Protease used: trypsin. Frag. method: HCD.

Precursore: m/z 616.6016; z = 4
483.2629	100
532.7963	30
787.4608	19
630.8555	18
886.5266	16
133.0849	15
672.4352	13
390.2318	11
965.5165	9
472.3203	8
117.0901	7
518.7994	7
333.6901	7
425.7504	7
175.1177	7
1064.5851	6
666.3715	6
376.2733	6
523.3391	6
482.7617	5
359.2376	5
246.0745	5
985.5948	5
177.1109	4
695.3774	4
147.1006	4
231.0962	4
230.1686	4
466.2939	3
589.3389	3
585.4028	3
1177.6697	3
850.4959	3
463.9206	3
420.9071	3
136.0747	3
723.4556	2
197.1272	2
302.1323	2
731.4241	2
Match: (tmt)-VHAELADVLTEAVVDSILAIR, probability 99%
Modified residues: a TMT 6/10/11-plex tag on the N-terminus; Chemical formula: C107[13C]4H188N27[15N]O34; Error: -7.1 ppm; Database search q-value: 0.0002; Stretches of unproven order: V1-H2, A3-E4, T10-A12, A19-I20
Ion assignments:
y1: 175.1177
tag ion: 230.1686
internal TE: 231.0962
internal TEA: 302.1323
b4²⁺: 333.6901
y3: 359.2376
b5²⁺: 390.2318
b6²⁺: 425.7504
b2: 466.2939
y4: 472.3203
b7²⁺: 483.2629
b8²⁺: 532.7963
y5: 585.4028
b9²⁺: 589.3389
b10-H2O²⁺: 630.8555
b4: 666.3715
y6: 672.4352
b11-H2O²⁺: 695.3774
y7: 787.4608
b6: 850.4959
y8: 886.5266
b7: 965.5165
y9: 985.5948
b8: 1064.5851
b9: 1177.6697